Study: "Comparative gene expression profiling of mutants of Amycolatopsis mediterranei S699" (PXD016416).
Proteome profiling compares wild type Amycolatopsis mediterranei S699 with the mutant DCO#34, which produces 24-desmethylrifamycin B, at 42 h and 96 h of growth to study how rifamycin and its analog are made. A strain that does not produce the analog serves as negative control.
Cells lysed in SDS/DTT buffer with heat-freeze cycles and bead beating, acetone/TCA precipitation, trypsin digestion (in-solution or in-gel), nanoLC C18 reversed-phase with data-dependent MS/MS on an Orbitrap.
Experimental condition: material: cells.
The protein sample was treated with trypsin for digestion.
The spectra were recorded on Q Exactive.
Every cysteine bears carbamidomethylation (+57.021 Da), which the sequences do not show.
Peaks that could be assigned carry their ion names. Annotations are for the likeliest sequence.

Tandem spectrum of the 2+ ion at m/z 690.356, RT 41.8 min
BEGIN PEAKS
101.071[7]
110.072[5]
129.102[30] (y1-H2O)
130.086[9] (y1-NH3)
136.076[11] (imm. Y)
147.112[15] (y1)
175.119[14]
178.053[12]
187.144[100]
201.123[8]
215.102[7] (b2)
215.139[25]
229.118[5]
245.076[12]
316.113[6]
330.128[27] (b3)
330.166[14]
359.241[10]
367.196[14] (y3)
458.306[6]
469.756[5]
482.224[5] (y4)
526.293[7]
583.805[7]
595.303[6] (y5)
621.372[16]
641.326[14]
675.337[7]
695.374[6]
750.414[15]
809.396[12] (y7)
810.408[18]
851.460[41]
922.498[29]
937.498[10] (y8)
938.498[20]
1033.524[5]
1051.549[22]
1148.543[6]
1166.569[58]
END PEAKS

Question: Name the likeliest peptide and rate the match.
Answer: VDDIKDVLDGYK
Chance of being right: 0.99
Another precursor seems to contribute: TLDEATEYVALR, charge 2, m/z 690.86; its peaks: y1 175.119, b2 215.139, b3 330.166, y3 359.241, y4 458.306, y5 621.372, y6 750.414, y7 851.460, y8 922.498, y10 1166.569